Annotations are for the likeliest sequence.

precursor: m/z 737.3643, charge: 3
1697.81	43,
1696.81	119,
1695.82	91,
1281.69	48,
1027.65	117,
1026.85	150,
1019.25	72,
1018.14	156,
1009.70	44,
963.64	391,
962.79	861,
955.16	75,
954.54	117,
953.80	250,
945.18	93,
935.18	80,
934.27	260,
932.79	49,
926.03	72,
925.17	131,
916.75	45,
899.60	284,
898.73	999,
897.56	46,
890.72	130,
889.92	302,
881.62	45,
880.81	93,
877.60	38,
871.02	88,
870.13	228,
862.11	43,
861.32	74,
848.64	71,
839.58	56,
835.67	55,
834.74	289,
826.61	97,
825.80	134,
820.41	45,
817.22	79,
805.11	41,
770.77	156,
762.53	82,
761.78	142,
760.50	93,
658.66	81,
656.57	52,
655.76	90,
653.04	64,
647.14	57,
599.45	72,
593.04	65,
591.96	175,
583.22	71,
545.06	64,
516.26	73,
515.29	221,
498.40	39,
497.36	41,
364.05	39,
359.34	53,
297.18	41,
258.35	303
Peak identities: 515.29 [y4] | 258.35 [y4^2] | 591.96 [y11^2] | 770.77 [y14^2] | 834.74 [y15^2] | 870.13 [y16^2] | 898.73 [y17^2] | 599.45 [y17^3] | 934.27 [y18^2] | 962.79 [y19^2] | 1026.85 [y20^2] | 1695.82 [b18] | 848.64 [b18^2] | 925.17 [y18-18^2] | 839.58 [b18-18^2] | 1009.70 [b21-18^2] | 655.76 [y12^2 or b15-18^2] | 761.78 [y14-18^2 or y14-17^2] | 825.80 [y15-18^2 or y15-17^2] | 889.92 [y17-18^2 or y17-17^2] | 953.80 [y19-18^2 or y19-17^2] | 516.26 [y4 13C] | 1696.81 [b18 13C]
Best match: SAQGAGAQQTQGGGQRPDSRPR
Match confidence: very strong
Modifications: none | Elemental formula: C86H144N36O33 | Calculated monoisotopic mass: 2209.0697 Da | Precursor mass error: +0.6 ppm | Explained intensity: 61% | Bonds covered: 9 of 21 | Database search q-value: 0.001 | Protein: ATP-dependent RNA helicase (rhlB, Q6MHS8) | Protein's organism: Bdellovibrio bacteriovorus | Order not fixed by the main ion series: S1-A2, Q9-Q11, G12-D18, S19-R22

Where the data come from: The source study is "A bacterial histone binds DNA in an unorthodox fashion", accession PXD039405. Conditions of this sample: organism: Bdellovibrio bacteriovorus; material: cells; extract: sucrose gradient top fraction (soluble cytosolic proteins); method: LTQ Orbitrap Velos, CID, 120 min stepped gradient. The digesting enzyme was trypsin. Fragmented by CID. The fragment scans are low resolution (about ±0.5 m/z).